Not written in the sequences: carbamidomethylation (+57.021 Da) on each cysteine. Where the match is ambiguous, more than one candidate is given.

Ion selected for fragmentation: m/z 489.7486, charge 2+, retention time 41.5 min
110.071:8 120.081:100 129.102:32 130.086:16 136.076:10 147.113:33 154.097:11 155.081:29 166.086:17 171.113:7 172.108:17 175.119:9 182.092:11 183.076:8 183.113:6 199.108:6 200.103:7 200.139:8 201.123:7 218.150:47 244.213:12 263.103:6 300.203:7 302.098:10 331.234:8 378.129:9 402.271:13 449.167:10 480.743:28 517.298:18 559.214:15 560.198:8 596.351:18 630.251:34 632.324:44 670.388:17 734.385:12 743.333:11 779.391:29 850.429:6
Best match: QAFDDAIAK
Certainty: 99%
PTMs: none | Theoretical neutral mass: 977.4818 Da | Precursor error: +0.9 ppm | Share of listed intensity explained: 76% | Bonds covered: 8 of 8 | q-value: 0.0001 | Organism: Entamoeba histolytica | Residues the ladder does not order: none
Annotated peaks:
  120.081 immonium F
  129.102 y1-H2O
  130.086 y1-NH3
  147.113 y1
  172.108 a2
  182.092 b2-H2O
  183.076 b2-NH3
  200.103 b2
  200.139 y2-H2O
  201.123 y2-NH3
  218.150 y2
  263.103 int(FD)
  302.098 int(DDA)
  331.234 y3
  378.129 int(FDD)
  402.271 y4
  449.167 int(AFDD)
  480.743 p-H2O++
  517.298 y5
  559.214 b5-H2O
  560.198 b5-NH3
  630.251 b6-H2O
  632.324 y6
  743.333 b7-H2O
  779.391 y7
  850.429 y8

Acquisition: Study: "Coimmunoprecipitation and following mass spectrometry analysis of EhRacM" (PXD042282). Taxon: Entamoeba histolytica HM-1:IMSS. The study asks which proteins bind the Rho small GTPase EhRacM, a negative regulator of macropinocytosis in Entamoeba histolytica. HA-tagged EhRacM and an empty HA vector (mock) were expressed in trophozoites, crosslinked, and immunoprecipitated with anti-HA. Three independent co-IP pairs were analysed by shotgun proteomics. Digestion enzyme: trypsin. Measurements were performed with Orbitrap Fusion Lumos as the instrument.